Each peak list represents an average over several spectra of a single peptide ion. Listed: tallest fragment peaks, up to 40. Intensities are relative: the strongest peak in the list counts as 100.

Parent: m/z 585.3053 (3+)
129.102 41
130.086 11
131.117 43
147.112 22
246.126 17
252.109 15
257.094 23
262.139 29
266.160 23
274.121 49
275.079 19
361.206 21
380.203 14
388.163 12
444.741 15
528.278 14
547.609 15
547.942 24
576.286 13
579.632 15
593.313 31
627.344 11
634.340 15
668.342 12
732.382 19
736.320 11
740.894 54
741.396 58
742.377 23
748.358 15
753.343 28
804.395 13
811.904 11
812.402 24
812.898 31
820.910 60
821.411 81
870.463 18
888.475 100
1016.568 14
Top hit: IC(+57.02)NVNHKPSNTKVDK - 99%
Modified residues: carbamidomethylation on C2
Chemical formula: C73H124N24O24S
Calculated mass: 1752.8941 Da
Explained intensity: 81%
Fragment matches:
| m/z | ion |
|---|---|
| 147.112 | y1 +K |
| 262.139 | y2 +D |
| 361.206 | y3 +V |
| 888.475 | y8 |
| 444.741 | y8++ |
| 1016.568 | y9 +K |
| 634.340 | y11++ +NH |
| 740.894 | y13++ +NV |
| 820.910 | y14++ +C(+57.02) |
| 547.609 | y14+++ |
| 274.121 | b2 +IC(+57.02) |
| 388.163 | b3 +N |
| 804.395 | b14++ |
| 129.102 | y1-H2O |
| 130.086 | y1-NH3 |
| 870.463 | y8-H2O |
| 732.382 | y13-NH3++ |
| 811.904 | y14-H2O++ |
| 812.402 | y14-NH3++ |
| 246.126 | a2 |
| 579.632 | prec-NH3+++ |
| 252.109 | internal-NH |
| 266.160 | internal-HK |
| 275.079 | internal-C(+57.02)N |
| 380.203 | internal-NHK |
| 528.278 | internal-PSNTK |
| 627.344 | internal-PSNTKV |
| 547.942 | y14+++ M+1 |
| 741.396 | y13++ M+1 |
| 812.898 | y14-NH3++ M+1 |
| 821.411 | y14++ M+1 |

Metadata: The method of fragmentation was HCD.